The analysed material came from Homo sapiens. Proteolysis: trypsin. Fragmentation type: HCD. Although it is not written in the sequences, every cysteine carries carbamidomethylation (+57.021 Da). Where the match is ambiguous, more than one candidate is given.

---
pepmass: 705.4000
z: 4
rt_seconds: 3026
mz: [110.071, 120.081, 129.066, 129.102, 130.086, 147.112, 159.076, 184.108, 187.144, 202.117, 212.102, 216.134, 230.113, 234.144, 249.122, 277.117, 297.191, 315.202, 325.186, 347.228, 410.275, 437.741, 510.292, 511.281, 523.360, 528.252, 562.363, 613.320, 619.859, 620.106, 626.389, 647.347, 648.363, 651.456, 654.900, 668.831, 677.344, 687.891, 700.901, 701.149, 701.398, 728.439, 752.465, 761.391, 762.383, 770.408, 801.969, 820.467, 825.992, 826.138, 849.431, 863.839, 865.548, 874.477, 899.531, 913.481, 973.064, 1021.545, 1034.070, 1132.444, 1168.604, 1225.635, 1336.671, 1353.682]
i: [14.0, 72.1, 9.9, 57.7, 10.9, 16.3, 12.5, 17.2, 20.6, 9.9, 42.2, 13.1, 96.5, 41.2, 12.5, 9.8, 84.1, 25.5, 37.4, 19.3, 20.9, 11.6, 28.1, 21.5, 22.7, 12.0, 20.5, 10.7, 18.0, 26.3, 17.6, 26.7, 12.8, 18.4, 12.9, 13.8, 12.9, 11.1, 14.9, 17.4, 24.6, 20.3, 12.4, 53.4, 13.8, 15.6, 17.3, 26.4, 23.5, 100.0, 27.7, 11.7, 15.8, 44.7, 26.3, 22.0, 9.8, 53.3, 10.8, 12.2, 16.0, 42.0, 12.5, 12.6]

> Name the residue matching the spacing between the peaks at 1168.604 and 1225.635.
The two peaks differ by 57.031; this matches glycine (G), residue mass 57.021.

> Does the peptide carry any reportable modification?
No, there is none to report.

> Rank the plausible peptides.
AGTLPAKLLKKSASVQGFFLNHYLSK
Match confidence: 0.90
Could also be: -

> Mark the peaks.
ion	m/z
y1	147.112
y2	234.144
y3	347.228
y4	510.292
y5	647.347
y6	761.391
y7	874.477
y7^2+	437.741
y8	1021.545
y9	1168.604
y10	1225.635
y10^2+	613.320
y11	1353.682
y11^2+	677.344
y15^2+	849.431
y16^2+	913.481
y18^2+	1034.070
y22^3+	826.138
y23^3+	863.839
b2	129.066
b3	230.113
b6	511.281
b8	752.465
b9	865.548
b17^2+	825.992
b18^2+	899.531
b19^2+	973.064
y1-H2O	129.102
y1-NH3	130.086
y2-H2O	216.134
y11-NH3	1336.671
y11-NH3^2+	668.831
b3-H2O	212.102
b4-H2O	325.186
a3	202.117
prec-H2O^4+	700.901
prec-NH3^4+	701.149
int(GT)	159.076
int(PAK)	297.191
int(LPAK)	410.275
int(PAKLL)	523.360
int(LNHY)	528.252
int(PAKLLK)	651.456
H immonium	110.071
F immonium	120.081
prec-NH3^4+ isotope	701.398

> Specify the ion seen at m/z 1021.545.
At m/z 1021.545 the ion is y8, which denotes the last 8 residues (FLNHYLSK), charge 1+.

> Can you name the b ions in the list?
b2, b3, b6, b8, b9, b17, b18 and b19.

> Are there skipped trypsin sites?
The count is 3, after K7, K10 and K11.

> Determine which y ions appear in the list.
y1, y2, y3, y4, y5, y6, y7, y8, y9, y10, y11, y15, y16, y18, y22 and y23.